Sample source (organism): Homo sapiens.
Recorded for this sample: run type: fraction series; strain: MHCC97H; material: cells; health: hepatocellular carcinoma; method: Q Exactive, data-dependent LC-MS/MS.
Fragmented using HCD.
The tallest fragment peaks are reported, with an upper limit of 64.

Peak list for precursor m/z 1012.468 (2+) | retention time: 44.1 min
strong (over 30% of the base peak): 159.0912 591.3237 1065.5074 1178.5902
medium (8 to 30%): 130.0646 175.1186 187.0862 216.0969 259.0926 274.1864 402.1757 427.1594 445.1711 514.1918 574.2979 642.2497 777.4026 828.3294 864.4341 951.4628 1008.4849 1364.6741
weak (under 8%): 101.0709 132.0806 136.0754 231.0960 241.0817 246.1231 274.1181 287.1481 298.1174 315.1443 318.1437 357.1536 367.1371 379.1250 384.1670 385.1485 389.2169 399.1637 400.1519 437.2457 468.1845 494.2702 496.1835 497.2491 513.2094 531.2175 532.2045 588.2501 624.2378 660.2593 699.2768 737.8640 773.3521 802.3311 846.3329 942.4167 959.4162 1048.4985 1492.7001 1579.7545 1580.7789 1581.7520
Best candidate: EEWSQWLGGSSWPGYVR [secure, 99%]
Modified residues: none | Elemental formula: C94H126N24O27 | Calculated mass: 2022.9224 Da | Source protein: Heat shock protein beta-1 (HSPB1, P04792) | Location: 40-56 | Protein's organism: Homo sapiens | Precursor neutral mass: 2022.921 Da | Order not shown by the fragments: none
Identified fragments: {"imm Q": 101.0709, "imm Y": 136.0754, "imm W": 159.0912, "y1": 175.1186, "int SQ": 216.0969, "a2": 231.0960, "b2-H2O": 241.0817, "int WS-CO": 246.1231, "b2": 259.0926, "int WS": 274.1181, "y2": 274.1864, "int QW-CO": 287.1481, "int QW": 315.1443, "int PGY": 318.1437, "int WSQ-H2O": 384.1670, "int WSQ": 402.1757, "b3-H2O": 427.1594, "y3": 437.2457, "b3": 445.1711, "y4": 494.2702, "b4-H2O": 514.1918, "int EWSQ": 531.2175, "b4": 532.2045, "y5-NH3": 574.2979, "int WSQW": 588.2501, "y5": 591.3237, "b5-H2O": 642.2497, "b5": 660.2593, "y13-H2O^2": 737.8640, "y6": 777.4026, "b6-H2O": 828.3294, "b6": 846.3329, "y7": 864.4341, "y8": 951.4628, "b7": 959.4162, "y9": 1008.4849, "y10": 1065.5074, "y11": 1178.5902, "y12": 1364.6741, "y14": 1579.7545}